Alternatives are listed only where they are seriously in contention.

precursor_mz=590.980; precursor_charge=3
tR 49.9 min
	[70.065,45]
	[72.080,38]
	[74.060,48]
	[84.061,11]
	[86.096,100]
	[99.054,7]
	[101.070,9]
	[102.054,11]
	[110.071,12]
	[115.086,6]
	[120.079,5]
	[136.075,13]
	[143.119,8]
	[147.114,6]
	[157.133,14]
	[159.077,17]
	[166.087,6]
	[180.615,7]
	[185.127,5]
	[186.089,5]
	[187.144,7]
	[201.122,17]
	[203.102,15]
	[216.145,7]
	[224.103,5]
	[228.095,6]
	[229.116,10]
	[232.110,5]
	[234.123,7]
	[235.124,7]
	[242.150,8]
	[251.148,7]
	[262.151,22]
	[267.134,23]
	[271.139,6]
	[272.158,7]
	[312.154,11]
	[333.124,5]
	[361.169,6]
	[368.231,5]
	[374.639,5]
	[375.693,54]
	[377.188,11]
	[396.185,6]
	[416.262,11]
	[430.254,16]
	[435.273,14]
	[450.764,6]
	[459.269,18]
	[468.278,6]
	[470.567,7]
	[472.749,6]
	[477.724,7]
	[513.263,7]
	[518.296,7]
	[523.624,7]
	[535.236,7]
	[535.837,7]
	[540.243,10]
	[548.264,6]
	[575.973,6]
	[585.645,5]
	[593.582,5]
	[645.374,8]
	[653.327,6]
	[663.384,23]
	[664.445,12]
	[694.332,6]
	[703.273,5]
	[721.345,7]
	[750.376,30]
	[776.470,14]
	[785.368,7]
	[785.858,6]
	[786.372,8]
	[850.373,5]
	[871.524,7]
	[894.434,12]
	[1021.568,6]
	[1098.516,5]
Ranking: {"IHALLDLTGSPIYDSR": "very strong"}
Calculated mass: 1769.9312 Da | Bond coverage: 9 of 15 | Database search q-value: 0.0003 | Taxon: Pseudomonas taiwanensis | Order not shown by the fragments: I1-H2, A3-L4, L5-D6, G9-S10, Y13-D14, S15-R16
Matched peaks: immonium P at 70.065 | immonium T at 74.060 | immonium L/I at 86.096 | immonium H at 110.071 | immonium Y at 136.075 | internal AL-CO at 157.133 | internal TG at 159.077 | internal AL at 185.127 | internal LD at 229.116 | b(2) at 251.148 | y(2) at 262.151 | y(6)²⁺ at 375.693 | b(8)-H2O²⁺ at 430.254 | b(4) at 435.273 | y(4) at 540.243 | b(6)-H2O at 645.374 | y(5) at 653.327 | b(6) at 663.384 | y(6) at 750.376 | b(7) at 776.470 | y(8) at 894.434 | b(10) at 1021.568

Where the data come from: Organism(s): Pseudomonas taiwanensis. Sample details: strain: VLB120; material: cells. Proteins were cut into peptides with trypsin. The instrument in this experiment was 6550 iFunnel Q-TOF LC/MS.